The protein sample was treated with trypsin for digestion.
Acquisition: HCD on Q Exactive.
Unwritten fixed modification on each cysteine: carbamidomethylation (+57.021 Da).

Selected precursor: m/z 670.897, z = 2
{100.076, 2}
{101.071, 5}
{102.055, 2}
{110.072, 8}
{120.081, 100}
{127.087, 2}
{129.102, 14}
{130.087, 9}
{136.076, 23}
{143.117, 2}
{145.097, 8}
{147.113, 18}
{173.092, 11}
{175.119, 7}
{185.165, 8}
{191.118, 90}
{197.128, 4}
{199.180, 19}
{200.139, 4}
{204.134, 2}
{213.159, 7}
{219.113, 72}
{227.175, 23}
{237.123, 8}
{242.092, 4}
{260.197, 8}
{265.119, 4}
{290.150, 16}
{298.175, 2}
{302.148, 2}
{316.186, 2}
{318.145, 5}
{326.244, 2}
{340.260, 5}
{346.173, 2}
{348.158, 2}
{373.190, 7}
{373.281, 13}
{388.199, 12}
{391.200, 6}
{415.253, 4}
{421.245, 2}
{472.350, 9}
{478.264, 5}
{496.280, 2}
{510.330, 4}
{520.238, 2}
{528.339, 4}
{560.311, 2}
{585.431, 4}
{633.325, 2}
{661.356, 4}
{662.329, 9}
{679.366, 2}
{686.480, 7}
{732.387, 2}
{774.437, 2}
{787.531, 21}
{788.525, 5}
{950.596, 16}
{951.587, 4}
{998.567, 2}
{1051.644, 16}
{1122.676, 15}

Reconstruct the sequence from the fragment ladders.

Charge 2+ and m/z 670.897 put the neutral mass of the precursor at 1339.779 Da.

y series, read from the C-terminus, beginning at water plus a proton (19.018):
y1 147.113: +128.095 = K
y2 260.197: +113.084 = L/I
y3 373.281: +113.084 = L/I
y4 472.350: +99.069 = V
y5 585.431: +113.081 = L/I
y6 686.480: +101.049 = T
y7 787.531: +101.051 = T
y8 950.596: +163.065 = Y
y9 1051.644: +101.048 = T
y10 1122.676: +71.032 = A
MH+ - last y ion: 218.11 = a gap (could be A + F, in either order)

From a start of one proton (1.007), the b ions read from the N-terminal end:
b2 219.113: +218.106 = a gap (could be A + F, in either order)
b3 290.150: +71.037 = A
b4 391.200: +101.050 = T

That gives {218.106}ATYTTLVLLK; these steps do not settle the rest. Each L may be isoleucine.

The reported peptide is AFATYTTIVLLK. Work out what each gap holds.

AF weighs 218.106, for the gap of 218.106.
Its calculated mass is 1339.775 Da, and the precursor gives 1339.779.

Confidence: very strong
Identified fragments: 120.08 imm(F) | 191.12 a2 | 219.11 b2 | 227.18 internal-LL | 136.08 imm(Y) | 787.53 y7 | 199.18 internal-LL-CO | 147.11 y1 | 1051.64 y9 | 290.15 b3 | 950.60 y8 | 1122.68 y10 | 129.10 y1-H2O | 373.28 y3 | 173.09 internal-AT | 130.09 y1-NH3 | 472.35 y4 | 260.20 y2 | 185.17 internal-IV-CO | 237.12 internal-TY-CO | 145.10 internal-AT-CO | 213.16 internal-IV | 373.19 b4-H2O | 686.48 y6 | 391.20 b4 | 265.12 internal-TY | 415.25 internal-TTIV | 585.43 y5 | 316.19 internal-TTI | 326.24 internal-IVL | 298.18 internal-TTI-H2O